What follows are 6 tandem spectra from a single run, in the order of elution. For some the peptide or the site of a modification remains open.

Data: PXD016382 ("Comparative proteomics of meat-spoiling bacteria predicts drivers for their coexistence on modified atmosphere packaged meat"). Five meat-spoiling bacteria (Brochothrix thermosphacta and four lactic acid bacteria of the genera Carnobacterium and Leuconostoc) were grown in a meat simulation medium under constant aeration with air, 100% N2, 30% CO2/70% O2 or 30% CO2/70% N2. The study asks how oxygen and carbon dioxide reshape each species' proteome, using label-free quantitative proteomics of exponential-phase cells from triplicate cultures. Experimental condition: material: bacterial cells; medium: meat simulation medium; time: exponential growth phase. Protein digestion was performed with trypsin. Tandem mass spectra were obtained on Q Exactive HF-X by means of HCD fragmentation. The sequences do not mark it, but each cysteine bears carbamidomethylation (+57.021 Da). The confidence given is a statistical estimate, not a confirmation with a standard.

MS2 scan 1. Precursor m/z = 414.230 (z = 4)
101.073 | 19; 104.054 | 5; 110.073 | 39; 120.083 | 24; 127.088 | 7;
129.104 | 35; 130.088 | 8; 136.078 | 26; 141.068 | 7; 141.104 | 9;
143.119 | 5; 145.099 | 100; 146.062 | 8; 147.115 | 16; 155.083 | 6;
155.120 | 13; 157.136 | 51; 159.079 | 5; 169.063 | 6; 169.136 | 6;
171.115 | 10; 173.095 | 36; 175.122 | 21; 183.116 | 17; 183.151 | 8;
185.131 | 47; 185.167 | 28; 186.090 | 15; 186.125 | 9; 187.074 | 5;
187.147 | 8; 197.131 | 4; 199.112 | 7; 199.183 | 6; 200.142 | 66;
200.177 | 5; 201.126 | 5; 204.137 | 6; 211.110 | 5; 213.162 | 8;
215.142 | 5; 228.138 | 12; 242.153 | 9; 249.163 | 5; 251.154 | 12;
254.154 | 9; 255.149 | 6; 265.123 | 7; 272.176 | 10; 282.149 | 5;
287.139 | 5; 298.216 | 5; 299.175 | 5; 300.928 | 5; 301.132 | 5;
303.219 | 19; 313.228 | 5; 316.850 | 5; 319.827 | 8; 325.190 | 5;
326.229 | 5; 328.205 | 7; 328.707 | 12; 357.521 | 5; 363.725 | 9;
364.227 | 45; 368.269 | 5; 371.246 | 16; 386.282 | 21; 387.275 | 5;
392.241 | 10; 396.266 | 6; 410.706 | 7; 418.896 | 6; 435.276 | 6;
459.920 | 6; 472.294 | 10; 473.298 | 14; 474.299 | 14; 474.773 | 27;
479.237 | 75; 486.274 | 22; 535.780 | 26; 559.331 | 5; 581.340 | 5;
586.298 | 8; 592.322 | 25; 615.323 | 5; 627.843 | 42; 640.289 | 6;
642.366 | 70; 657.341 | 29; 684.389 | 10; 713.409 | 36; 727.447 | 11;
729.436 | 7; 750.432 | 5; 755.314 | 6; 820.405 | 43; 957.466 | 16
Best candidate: TANIALIHYAD[Dehydrated]GEKR
Probability: 60%
Close rivals: TANIALIHYADGE[Dehydrated]KR [30%]
Too few site-determining ions to place the modification firmly.
Taxon: Brochothrix thermosphacta
Annotation (first sequence): immonium H = 110.073; immonium Y = 136.078; a_2 = 145.099; b_2-H2O = 155.083; b_2 = 173.095; y_1 = 175.122; b_3 = 287.139; int IAL = 298.216; int ANI = 299.175; y_2 = 303.219; y_8+++ = 319.827; y_9+++ = 357.521; y_7++ = 410.706; y_11+++ = 418.896; int ALIH = 435.276; y_8++ = 479.237; y_9++ = 535.780; y_5 = 586.298; y_10++ = 592.322; y_11++ = 627.843; y_6 = 657.341; y_12++ = 684.389; y_7 = 820.405; y_8 = 957.466

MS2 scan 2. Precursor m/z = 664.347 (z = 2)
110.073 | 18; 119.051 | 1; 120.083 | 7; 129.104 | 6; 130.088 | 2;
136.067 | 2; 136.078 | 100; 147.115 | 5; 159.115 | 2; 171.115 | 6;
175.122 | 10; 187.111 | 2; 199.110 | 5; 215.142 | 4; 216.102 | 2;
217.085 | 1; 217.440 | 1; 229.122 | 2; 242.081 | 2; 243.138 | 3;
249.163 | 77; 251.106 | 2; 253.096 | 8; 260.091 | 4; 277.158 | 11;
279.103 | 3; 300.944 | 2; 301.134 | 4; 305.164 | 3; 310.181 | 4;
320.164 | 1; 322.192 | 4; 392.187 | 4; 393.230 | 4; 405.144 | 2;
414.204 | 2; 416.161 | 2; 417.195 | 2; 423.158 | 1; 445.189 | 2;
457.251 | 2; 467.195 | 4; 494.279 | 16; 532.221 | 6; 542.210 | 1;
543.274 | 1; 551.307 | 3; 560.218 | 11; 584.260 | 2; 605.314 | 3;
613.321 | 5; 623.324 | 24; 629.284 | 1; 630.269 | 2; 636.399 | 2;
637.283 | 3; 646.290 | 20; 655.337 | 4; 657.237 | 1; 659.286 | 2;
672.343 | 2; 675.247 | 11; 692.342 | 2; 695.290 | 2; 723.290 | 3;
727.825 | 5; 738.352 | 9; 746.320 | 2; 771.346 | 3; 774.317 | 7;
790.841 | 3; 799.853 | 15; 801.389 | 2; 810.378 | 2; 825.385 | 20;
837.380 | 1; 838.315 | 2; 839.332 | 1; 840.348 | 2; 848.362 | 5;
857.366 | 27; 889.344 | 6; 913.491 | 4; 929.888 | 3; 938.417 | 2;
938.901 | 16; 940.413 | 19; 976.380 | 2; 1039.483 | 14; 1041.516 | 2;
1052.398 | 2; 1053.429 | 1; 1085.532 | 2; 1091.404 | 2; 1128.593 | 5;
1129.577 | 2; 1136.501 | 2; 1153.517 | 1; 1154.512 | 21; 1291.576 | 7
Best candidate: TPSQLQNTFYK with an M+1 precursor
Probability: 90%
Close rivals: none
Monoisotopic mass: 1325.6616 Da; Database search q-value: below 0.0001; Taxon: Brochothrix thermosphacta
Annotation: immonium F = 120.083; y_1-H2O = 129.104; y_1-NH3 = 130.088; immonium Y = 136.078; y_1 = 147.115; a_2 = 171.115; b_2 = 199.110; y_2 = 310.181; b_4 = 414.204; y_3 = 457.251; y_10++ = 613.321; y_5 = 672.343; y_7 = 913.491; y_9 = 1128.593

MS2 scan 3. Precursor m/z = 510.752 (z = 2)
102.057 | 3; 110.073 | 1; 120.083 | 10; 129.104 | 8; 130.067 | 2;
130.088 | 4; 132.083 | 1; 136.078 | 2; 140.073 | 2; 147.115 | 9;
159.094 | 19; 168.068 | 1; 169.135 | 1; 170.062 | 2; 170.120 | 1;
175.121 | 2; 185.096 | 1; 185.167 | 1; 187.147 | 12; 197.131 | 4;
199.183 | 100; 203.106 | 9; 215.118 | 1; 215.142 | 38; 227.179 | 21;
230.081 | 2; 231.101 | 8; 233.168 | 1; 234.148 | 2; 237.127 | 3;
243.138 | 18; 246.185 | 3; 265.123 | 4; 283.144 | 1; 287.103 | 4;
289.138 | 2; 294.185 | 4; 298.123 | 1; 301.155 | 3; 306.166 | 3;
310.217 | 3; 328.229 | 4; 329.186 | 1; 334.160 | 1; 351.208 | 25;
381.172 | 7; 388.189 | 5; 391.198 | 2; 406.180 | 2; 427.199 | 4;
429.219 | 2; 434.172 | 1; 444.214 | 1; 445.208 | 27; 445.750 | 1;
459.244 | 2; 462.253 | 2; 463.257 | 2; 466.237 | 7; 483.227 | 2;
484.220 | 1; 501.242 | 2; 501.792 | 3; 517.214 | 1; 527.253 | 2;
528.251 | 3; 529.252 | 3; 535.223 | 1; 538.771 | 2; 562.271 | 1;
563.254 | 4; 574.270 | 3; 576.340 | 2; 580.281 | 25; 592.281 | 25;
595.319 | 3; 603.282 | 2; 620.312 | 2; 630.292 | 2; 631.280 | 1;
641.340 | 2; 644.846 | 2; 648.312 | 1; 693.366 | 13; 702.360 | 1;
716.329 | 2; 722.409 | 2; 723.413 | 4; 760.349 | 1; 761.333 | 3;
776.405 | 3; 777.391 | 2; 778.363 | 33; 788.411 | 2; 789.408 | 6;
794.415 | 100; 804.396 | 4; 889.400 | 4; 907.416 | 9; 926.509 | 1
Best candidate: IEWFGSN[Ammonia-loss]GK
Probability: 75%
Close rivals: none
Annotation: immonium E = 102.057; immonium F = 120.083; y_1-H2O = 129.104; y_1-NH3 = 130.088; y_1 = 147.115; immonium W = 159.094; a_2 = 215.142; b_2 = 243.138; y_3-H2O = 283.144; y_3 = 301.155; y_7-NH3++ = 381.172; y_4 = 388.189; y_5-H2O = 427.199; b_3 = 429.219; y_5 = 445.208; y_6-H2O = 574.270; y_6 = 592.281; y_7-H2O = 760.349; y_7-NH3 = 761.333; y_7 = 778.363; y_8-H2O = 889.400; y_8 = 907.416

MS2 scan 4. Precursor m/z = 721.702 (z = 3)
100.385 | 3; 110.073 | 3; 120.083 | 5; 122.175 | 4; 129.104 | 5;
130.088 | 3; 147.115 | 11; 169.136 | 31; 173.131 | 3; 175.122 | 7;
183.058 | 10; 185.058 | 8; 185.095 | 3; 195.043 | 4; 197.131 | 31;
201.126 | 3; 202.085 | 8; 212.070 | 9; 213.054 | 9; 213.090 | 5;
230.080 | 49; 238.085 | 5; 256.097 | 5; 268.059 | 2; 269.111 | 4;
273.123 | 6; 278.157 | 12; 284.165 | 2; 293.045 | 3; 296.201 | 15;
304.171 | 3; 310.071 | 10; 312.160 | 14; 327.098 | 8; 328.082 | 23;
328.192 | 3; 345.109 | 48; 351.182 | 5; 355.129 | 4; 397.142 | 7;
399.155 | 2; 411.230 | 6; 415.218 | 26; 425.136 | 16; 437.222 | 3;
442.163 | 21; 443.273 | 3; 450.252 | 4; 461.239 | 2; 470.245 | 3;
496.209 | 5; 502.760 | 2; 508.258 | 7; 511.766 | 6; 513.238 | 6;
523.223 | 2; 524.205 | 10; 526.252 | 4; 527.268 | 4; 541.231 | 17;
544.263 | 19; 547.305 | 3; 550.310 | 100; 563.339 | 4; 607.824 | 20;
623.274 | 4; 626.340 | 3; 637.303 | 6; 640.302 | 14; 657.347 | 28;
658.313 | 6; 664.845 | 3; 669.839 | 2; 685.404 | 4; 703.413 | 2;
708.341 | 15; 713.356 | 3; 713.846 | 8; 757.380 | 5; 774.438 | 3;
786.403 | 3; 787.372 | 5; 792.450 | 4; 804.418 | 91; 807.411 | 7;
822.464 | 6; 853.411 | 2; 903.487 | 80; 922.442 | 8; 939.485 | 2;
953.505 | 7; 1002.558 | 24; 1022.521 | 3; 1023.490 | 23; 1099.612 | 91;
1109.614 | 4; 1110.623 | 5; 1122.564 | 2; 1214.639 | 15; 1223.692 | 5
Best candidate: VNHVLGTAM[Oxidation]TVTDVAEAFDR with an M+1 precursor
Probability: 90%
Close rivals: none
Monoisotopic mass: 2161.0474 Da; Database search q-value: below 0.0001; Taxon: Brochothrix thermosphacta
Annotation: immonium H = 110.073; immonium F = 120.083; y_1 = 175.122; y_2-NH3 = 273.123; b_3 = 351.182; y_3 = 437.222; b_4 = 450.252; b_9-H2O++ = 461.239; b_9++ = 470.245; y_4 = 508.258; b_10-H2O++ = 511.766; b_5 = 563.339; y_5 = 637.303; y_6 = 708.341; b_8-H2O = 774.438; b_8 = 792.450; y_7 = 807.411; y_8 = 922.442; b_9 = 939.485; b_10-H2O = 1022.521; y_9 = 1023.490; y_10 = 1122.564

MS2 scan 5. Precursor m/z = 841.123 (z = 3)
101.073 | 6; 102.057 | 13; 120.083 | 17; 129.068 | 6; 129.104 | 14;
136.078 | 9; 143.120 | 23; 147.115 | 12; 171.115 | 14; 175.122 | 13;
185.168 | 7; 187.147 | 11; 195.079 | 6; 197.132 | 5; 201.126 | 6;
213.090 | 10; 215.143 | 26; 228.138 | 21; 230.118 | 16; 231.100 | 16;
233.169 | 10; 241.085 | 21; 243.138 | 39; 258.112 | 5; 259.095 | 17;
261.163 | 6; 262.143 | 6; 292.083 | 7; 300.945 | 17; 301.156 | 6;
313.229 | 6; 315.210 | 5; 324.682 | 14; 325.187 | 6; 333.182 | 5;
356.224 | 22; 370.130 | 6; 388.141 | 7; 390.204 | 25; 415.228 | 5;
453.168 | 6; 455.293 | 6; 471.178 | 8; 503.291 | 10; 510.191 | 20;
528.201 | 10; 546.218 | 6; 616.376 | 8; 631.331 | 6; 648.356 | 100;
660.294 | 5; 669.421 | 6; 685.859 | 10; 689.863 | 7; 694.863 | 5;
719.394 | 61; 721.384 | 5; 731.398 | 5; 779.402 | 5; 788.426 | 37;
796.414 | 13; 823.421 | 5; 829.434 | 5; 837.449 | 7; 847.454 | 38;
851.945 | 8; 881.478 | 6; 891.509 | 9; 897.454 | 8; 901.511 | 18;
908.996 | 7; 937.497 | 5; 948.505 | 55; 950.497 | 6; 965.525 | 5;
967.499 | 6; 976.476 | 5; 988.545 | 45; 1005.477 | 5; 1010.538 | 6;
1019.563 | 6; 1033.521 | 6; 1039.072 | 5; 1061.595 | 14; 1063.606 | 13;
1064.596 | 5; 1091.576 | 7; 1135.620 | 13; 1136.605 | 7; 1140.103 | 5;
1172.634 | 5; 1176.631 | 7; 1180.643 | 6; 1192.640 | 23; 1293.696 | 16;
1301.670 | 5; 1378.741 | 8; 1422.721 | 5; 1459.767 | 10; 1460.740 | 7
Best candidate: LEIVTLMKDEESAITQAPYNVR with an M+1 precursor
Probability: 99%
Close rivals: none
Monoisotopic mass: 2519.2941 Da; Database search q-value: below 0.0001
Annotation: immonium Q = 101.073; immonium E = 102.057; immonium Y = 136.078; y_1 = 175.122; a_2 = 215.143; b_2 = 243.138; int TQA = 301.156; y_5++ = 324.682; b_3 = 356.224; b_4 = 455.293; y_5-NH3 = 631.331; y_5 = 648.356; b_12-H2O++ = 685.859; b_12++ = 694.863; y_6 = 719.394; b_15++ = 837.449; y_7 = 847.454; y_8 = 948.505; y_18++ = 1033.521; y_9 = 1061.595; b_10 = 1172.634; b_13 = 1459.767

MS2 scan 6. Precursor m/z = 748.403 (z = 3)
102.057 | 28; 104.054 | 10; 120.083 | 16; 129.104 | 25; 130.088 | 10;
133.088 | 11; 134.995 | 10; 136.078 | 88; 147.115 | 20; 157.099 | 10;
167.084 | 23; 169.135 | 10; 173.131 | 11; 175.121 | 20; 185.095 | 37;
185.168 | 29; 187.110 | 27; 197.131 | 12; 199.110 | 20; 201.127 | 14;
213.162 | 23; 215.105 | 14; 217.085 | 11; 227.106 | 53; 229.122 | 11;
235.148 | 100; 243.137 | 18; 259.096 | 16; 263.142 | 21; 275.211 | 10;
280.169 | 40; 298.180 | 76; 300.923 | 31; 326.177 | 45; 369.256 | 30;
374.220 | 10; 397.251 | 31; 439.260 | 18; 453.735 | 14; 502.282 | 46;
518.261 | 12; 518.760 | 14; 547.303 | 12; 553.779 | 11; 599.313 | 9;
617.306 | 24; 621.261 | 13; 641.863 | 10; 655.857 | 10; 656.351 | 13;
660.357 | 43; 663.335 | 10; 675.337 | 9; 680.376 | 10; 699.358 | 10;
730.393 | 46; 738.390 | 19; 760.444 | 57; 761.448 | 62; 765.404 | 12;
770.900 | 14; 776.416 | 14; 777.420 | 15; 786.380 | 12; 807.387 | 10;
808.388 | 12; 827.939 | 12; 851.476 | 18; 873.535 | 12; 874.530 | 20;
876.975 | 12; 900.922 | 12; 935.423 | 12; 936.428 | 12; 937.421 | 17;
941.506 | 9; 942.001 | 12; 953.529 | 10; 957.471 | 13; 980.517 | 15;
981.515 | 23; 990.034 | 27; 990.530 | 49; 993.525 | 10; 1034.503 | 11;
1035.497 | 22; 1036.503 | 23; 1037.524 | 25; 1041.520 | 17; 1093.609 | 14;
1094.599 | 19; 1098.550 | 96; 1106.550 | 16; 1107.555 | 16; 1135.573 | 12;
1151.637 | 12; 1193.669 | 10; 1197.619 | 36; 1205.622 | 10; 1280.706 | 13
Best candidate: YVPEVLMESVLELNDAYKK with an M+3 precursor
Probability: 90%
Close rivals: none
Monoisotopic mass: 2239.1446 Da; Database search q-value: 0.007; Taxon: Brochothrix thermosphacta
Annotation: immonium E = 102.057; immonium M = 104.054; y_1-H2O = 129.104; y_1-NH3 = 130.088; immonium Y = 136.078; y_1 = 147.115; a_2 = 235.148; b_2 = 263.142; y_2 = 275.211; y_9++ = 547.303; y_6 = 738.390; y_7 = 851.476; y_8 = 980.517; y_8 isotope = 981.515; y_9 = 1093.609